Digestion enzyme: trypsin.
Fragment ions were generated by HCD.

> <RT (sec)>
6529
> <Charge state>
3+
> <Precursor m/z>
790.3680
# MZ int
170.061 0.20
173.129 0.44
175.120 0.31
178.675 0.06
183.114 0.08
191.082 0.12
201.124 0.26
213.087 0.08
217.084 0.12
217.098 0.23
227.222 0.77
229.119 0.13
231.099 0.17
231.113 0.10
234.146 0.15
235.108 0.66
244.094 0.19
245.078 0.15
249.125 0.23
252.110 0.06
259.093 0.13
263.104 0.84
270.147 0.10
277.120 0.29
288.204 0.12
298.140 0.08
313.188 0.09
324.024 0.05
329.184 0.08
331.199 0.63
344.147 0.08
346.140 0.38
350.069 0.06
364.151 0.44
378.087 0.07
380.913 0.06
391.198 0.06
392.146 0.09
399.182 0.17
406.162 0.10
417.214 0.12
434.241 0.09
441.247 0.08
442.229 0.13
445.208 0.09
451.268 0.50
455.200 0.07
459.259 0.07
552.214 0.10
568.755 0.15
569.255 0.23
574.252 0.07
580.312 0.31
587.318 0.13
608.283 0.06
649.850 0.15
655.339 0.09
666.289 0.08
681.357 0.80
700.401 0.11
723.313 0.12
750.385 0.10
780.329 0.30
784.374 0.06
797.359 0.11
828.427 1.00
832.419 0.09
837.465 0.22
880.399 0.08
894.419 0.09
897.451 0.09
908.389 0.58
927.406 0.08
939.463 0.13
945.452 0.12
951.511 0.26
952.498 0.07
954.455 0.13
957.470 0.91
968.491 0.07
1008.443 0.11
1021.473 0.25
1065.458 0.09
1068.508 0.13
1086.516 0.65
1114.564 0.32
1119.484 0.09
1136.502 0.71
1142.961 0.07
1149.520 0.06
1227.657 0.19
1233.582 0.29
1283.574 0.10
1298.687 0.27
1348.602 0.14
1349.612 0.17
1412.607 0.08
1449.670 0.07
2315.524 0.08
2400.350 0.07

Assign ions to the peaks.
175.120: y(1); 288.204: y(2); 451.268: y(3); 580.312: y(4); 681.357: y(5); 828.427: y(6); 957.470: y(7); 1086.516: y(8); 1233.582: y(9); 1348.602: y(10); 1149.520: y(19)²⁺; 244.094: b(3); 608.283: b(6); 723.313: b(7); 780.329: b(8); 908.389: b(9); 1021.473: b(10); 1136.502: b(11); 568.755: b(11)²⁺; 1283.574: b(12); 1412.607: b(13); 434.241: y(3)-NH3; 939.463: y(7)-H2O; 1068.508: y(8)-H2O; 1119.484: b(11)-NH3; 880.399: a(9); 392.146: int(DFE); 406.162: int(FEE); 1349.612: y(10)+i

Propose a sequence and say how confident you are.
AGDINHDGQLDFEEFTEYLR
Conf.: 0.90

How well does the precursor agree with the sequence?
The deviation from the calculated m/z of 790.3609 is +9.0 ppm.

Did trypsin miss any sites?
It has none.

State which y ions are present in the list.
y1, y2, y3, y4, y5, y6, y7, y8, y9, y10 and y19.

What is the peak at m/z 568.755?
m/z 568.755 = b(11)²⁺; the first 11 residues (AGDINHDGQLD), charge 2+.